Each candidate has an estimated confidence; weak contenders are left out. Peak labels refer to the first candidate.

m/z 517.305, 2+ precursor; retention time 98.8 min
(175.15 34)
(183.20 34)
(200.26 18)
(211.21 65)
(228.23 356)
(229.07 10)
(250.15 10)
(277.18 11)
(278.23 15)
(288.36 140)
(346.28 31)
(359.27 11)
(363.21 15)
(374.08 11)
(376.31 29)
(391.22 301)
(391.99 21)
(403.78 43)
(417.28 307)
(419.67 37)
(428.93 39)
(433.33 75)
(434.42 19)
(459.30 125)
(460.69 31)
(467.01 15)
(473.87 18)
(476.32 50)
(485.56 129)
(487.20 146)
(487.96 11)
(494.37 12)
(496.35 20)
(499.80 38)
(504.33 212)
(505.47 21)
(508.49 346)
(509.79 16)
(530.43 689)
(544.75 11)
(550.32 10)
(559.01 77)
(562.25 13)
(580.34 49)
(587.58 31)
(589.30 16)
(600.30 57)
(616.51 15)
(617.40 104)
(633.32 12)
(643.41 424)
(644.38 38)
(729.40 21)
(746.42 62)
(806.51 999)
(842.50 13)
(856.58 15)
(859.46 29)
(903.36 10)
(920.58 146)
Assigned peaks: 175.15 = y1; 288.36 = y2; 417.28 = y3; 530.43 = y4; 643.41 = y5; 806.51 = y6; 403.78 = y6 2+; 920.58 = y7; 228.23 = b2; 391.22 = b3; 504.33 = b4; 617.40 = b5; 746.42 = b6; 859.46 = b7; 211.21 = b2-NH3; 487.20 = b4-NH3; 600.30 = b5-NH3; 729.40 = b6-NH3; 476.32 = a4; 508.49 = prec-H2O 2+; 505.47 = b4 M+1; 644.38 = y5 M+1
Proposed peptide: INYLLELR, very high, 99%
PTMs: none | Molecular formula: C48H80N12O13 | Calculated mass: 1032.5968 Da | Matched intensity: 81% | Species: Paratrimastix pyriformis | Precursor neutral mass: 1032.595 Da | Residues the ladder does not order: none

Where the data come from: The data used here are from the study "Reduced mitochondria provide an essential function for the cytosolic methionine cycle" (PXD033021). The biological material was derived from Paratrimastix pyriformis. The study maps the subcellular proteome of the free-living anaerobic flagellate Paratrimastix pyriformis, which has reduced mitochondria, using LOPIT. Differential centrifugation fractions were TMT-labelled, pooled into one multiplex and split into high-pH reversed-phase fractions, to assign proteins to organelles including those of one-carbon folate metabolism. Sample details: material: cells; tmt channels: differential centrifugation subcellular fractions (LOPIT). Digestion of the proteins employed trypsin. MS2 spectra: CID, acquired on Orbitrap Fusion. MS2 resolution: low (0.5 m/z tolerance).